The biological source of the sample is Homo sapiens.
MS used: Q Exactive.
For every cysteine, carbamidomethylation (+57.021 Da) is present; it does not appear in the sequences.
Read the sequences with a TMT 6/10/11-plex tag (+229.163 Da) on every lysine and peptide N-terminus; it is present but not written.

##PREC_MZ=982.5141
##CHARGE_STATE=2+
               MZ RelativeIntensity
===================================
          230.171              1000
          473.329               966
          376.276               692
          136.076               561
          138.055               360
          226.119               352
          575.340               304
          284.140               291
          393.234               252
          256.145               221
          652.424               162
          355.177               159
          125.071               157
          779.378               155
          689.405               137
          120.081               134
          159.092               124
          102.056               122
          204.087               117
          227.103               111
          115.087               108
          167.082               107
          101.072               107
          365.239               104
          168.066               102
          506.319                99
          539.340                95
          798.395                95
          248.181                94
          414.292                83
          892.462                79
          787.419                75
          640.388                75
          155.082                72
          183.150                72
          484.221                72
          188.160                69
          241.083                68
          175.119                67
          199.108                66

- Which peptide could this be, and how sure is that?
  1) YIS[Phospho]PDQLADLYK (99%)

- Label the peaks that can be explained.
  101.072 → imm(Q)
136.076 → imm(Y)
230.171 → intact tag
365.239 → a1
376.276 → y1
393.234 → b1
506.319 → b2
539.340 → y2
575.340 → b3-H3PO4
652.424 → y3
787.419 → b5-H3PO4

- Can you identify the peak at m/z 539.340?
  That's y2 at m/z 539.340, in other words the last 2 residues (YK), charge 1+.